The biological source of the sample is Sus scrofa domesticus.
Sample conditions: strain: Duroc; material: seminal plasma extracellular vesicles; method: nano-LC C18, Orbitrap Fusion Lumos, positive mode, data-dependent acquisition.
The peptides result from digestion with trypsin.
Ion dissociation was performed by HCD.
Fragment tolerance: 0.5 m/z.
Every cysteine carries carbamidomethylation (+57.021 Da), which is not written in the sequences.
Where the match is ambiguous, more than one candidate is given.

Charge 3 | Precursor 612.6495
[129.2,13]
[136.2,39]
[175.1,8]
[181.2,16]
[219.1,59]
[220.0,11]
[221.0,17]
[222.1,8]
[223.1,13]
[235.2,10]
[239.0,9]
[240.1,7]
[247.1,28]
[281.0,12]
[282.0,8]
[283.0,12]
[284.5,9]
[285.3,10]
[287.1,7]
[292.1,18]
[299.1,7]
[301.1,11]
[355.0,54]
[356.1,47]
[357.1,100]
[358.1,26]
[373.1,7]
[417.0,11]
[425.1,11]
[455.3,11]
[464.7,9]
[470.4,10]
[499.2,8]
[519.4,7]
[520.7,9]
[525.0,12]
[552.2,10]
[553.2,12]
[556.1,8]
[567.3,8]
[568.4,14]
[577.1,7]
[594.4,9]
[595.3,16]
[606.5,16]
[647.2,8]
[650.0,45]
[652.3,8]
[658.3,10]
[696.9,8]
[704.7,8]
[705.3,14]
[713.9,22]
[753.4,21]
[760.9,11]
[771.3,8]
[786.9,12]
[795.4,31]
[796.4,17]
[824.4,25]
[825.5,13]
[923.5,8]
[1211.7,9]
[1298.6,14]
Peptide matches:
#1 FVYQSSSNVATVKYSR (prob. 99%)
Monoisotopic mass: 1834.9214 Da
Error: +2.9 ppm
Bond coverage: 12 of 15
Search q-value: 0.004
Precursor neutral mass: 1834.927 Da
Termini: one end was not made by the enzyme
Annotation: 136.2 (immonium Y), 175.1 (y1), 219.1 (a2), 247.1 (b2), 425.1 (y3), 519.4 (y9++), 553.2 (y4), 606.5 (y11++), 650.0 (y12++), 652.3 (y5), 713.9 (y13++), 753.4 (y6), 771.3 (a7), 795.4 (y14++), 824.4 (y7), 825.5 (y7 isotope), 923.5 (y8), 1211.7 (y11), 1298.6 (y12)